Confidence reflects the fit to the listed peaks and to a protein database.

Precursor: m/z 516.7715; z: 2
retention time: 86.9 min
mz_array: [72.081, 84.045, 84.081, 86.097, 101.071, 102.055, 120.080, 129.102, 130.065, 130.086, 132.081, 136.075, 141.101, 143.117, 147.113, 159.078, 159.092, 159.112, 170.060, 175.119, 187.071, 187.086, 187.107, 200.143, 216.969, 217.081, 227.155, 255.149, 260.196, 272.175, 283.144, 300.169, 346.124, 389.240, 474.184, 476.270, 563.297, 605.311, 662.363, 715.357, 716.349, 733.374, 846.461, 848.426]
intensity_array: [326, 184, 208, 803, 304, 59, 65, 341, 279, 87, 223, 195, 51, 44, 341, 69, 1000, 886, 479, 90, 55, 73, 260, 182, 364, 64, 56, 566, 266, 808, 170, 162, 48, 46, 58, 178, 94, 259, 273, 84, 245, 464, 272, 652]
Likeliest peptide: WLQESEIK (confidence 0.99)
Modifications: none
Elemental formula: C47H73N11O15
Precursor mass error: -0.3 ppm
Intensity explained: 54%
Bonds covered: 7 of 7
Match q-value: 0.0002
From protein: Fucoxanthin chl a/c light-harvesting protein, lhcr type (Lhcr1, B8C8Q0)
Measured neutral mass: 1031.528 Da
Stretches of unproven order: none
Assignments: 159.092 is imm(W) | 272.175 is a2 | 86.097 is imm(L/I) | 733.374 is y6 | 147.113 is y1 | 129.102 is y1-18 | 101.071 is imm(Q) | 846.461 is y7 | 260.196 is y2 | 605.311 is y5 | 716.349 is y6-17 | 84.081 is imm(K-17) | 84.045 is imm(E-18) | 476.270 is y4 | 300.169 is b2 | 130.086 is y1-17 | 715.357 is y6-18 | 217.081 is internal ES | 102.055 is imm(E) | 474.184 is internal QESE | 346.124 is internal ESE | 389.240 is y3

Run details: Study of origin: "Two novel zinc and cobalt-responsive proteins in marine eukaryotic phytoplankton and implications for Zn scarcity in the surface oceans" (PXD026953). Sample details: organism: Thalassiosira pseudonana; strain: CCMP1335; material: whole cells; treatment: zinc added (no cobalt); time: log phase; medium: EDTA-buffered trace metal seawater medium. Digestion enzyme: trypsin. Acquisition was done on Q Exactive.